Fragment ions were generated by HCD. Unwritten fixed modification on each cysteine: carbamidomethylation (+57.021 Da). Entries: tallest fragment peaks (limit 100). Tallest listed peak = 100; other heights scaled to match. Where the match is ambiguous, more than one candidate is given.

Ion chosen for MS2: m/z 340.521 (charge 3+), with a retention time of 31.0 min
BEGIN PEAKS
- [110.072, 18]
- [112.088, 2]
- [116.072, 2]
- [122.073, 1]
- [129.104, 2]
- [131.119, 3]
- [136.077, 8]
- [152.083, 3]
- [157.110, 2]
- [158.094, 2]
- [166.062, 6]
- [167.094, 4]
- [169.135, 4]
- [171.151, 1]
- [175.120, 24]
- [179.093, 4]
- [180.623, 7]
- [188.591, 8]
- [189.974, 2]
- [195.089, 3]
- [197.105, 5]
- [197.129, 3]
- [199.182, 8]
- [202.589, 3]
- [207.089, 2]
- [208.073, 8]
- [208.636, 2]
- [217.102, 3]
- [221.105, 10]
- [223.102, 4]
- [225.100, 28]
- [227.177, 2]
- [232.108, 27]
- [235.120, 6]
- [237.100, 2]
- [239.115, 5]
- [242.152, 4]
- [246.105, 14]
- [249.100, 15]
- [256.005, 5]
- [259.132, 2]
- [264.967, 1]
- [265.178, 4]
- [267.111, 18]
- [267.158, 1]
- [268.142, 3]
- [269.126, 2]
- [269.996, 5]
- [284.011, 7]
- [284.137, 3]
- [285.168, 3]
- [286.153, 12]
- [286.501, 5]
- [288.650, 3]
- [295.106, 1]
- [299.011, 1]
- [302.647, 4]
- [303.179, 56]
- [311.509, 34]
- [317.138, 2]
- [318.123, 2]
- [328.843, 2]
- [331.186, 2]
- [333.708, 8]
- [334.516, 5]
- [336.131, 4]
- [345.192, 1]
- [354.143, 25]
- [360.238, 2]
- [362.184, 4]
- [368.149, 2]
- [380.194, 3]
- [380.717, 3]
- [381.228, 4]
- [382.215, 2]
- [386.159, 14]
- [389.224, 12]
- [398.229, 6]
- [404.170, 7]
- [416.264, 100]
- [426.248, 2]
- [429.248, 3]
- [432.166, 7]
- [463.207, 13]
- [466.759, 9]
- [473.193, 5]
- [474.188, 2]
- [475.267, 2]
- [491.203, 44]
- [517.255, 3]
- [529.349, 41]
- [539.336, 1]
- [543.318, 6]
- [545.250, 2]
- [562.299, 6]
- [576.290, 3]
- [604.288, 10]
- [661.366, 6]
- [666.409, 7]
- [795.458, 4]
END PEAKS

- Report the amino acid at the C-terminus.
  It is arginine (R).

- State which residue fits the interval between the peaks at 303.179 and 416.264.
  Delta = 113.085; match: leucine or isoleucine (L/I) (residue mass 113.084).

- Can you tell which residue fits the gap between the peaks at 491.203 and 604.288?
  Gap 113.085: leucine or isoleucine (L/I), residue mass 113.084.

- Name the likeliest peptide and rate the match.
  SHEHLLQR
Confidence: 0.99
Other contenders: none found

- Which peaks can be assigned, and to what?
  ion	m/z
imm(H)	110.072
imm(R-NH3)	112.088
y1-H2O	157.110
y1-NH3	158.094
y1	175.120
a2	197.105
int. LL-CO	199.182
b2-H2O	207.089
y3++	208.636
b2	225.100
int. LL	227.177
b4-H2O++	237.100
int. HE-CO	239.115
int. LQ	242.152
b4++	246.105
int. HE-H2O	249.100
y4++	265.178
int. HE	267.111
y2-H2O	285.168
y2-NH3	286.153
b5++	302.647
y2	303.179
y7+++	311.509
y5++	333.708
precursor-H2O+++	334.516
b3-H2O	336.131
b3	354.143
int. EHL-H2O	362.184
int. EHL	380.194
int. HEH-H2O	386.159
y6-H2O++	389.224
y6++	398.229
int. HEH	404.170
y3	416.264
a4	463.207
y7++	466.759
b4-H2O	473.193
b4	491.203
int. HEHL	517.255
y4	529.349
a5	576.290
b5	604.288
y5	666.409
y6	795.458
Likely also present: YPVVSDGKR/3 at m/z 340.86, with y3 360.238, y4 475.267, y5 562.299, y6 661.366